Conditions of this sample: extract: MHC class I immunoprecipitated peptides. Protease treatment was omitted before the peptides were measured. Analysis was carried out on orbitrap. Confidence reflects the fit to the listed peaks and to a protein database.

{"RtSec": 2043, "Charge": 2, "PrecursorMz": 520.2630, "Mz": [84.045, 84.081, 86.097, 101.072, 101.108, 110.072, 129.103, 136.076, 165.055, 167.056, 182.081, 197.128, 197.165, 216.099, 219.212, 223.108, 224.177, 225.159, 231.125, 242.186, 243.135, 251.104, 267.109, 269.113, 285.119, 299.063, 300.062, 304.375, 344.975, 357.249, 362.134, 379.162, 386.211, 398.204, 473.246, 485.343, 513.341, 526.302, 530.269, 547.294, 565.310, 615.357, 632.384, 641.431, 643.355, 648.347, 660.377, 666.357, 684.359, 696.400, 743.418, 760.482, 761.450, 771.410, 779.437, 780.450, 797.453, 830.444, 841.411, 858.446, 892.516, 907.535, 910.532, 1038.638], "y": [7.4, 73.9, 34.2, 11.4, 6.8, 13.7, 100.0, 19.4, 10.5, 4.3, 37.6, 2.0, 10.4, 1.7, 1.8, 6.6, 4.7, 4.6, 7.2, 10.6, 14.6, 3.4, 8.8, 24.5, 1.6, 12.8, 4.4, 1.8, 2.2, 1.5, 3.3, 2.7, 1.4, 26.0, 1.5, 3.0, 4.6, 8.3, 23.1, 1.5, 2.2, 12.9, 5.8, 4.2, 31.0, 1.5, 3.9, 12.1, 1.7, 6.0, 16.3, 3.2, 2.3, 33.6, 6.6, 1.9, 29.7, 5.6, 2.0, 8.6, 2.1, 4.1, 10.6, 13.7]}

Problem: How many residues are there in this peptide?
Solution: Residue count: 9.

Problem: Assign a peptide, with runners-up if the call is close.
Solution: RTQSGLQSY
Reliability: near certain
Next best: none found

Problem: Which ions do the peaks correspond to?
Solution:
84.045  imm Q-NH3
86.097  imm L/I
101.072  imm Q
136.076  imm Y
182.081  y1
251.104  y2-H2O
269.113  y2
379.162  y3-H2O
386.211  b3
473.246  b4
530.269  b5
615.357  a6
643.355  b6
743.418  a7
771.410  b7
830.444  a8
841.411  b8-NH3
858.446  b8
Looks chimeric with: KLTGIKHEL (2+, m/z 519.82): b2 242.186, y3 398.204, b5 513.341, y4 526.302, b6 641.431, y6 696.400, y7 797.453, b8 907.535, y8 910.532